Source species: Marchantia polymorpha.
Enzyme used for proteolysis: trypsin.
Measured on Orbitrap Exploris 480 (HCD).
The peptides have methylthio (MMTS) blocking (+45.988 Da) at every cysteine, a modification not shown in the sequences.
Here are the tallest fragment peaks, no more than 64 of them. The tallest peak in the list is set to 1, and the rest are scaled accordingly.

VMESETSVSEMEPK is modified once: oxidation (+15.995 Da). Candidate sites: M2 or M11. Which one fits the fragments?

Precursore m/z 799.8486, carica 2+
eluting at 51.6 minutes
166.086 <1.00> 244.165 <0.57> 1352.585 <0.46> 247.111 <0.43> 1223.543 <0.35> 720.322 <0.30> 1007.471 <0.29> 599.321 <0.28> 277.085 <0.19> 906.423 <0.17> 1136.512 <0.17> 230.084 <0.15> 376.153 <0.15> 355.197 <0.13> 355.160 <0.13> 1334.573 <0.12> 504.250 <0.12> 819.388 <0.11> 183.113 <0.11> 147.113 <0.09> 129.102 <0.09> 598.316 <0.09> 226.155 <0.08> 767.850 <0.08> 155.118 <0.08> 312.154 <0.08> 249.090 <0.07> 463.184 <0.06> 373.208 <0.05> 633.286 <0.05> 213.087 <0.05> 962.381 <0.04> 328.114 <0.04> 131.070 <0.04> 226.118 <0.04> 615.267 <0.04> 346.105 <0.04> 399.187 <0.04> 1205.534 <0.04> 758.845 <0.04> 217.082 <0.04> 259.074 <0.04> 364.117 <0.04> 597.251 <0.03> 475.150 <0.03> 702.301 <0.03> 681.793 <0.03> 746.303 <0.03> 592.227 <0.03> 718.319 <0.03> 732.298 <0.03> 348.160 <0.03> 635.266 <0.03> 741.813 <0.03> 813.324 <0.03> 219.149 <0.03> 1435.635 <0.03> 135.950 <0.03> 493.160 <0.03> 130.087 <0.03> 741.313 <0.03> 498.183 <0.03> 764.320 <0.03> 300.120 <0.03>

The modified site is M2, giving VM(+15.99)ESETSVSEMEPK. What is seen for b2 at 247.111, y11 at 1223.543 and y12 at 1352.585 fits M2 and does not fit M11.

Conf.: 0.99
Marked peaks: 147.113 y1, 244.165 y2, 373.208 y3, 504.250 y4, 633.286 y5, 720.322 y6, 819.388 y7, 906.423 y8, 1007.471 y9, 1136.512 y10, 1223.543 y11, 1352.585 y12, 247.111 b2, 376.153 b3, 463.184 b4, 592.227 b5, 129.102 y1-H2O, 130.087 y1-NH3, 226.155 y2-H2O, 355.197 y3-H2O, 1205.534 y11-H2O, 1334.573 y12-H2O, 741.313 y13-H2O(2+), 183.113 b2-CH4SO, 312.154 b3-CH4SO, 399.187 b4-CH4SO, 348.160 a3, 767.850 parent-CH4SO(2+), 217.082 int(ES), 249.090 int(M(+15.99)E-CO), 259.074 int(M(+15.99)E-H2O), 277.085 int(M(+15.99)E), 346.105 int(M(+15.99)ES-H2O), 364.117 int(M(+15.99)ES), 493.160 int(M(+15.99)ESE), 741.813 y13-H2O(2+) 13C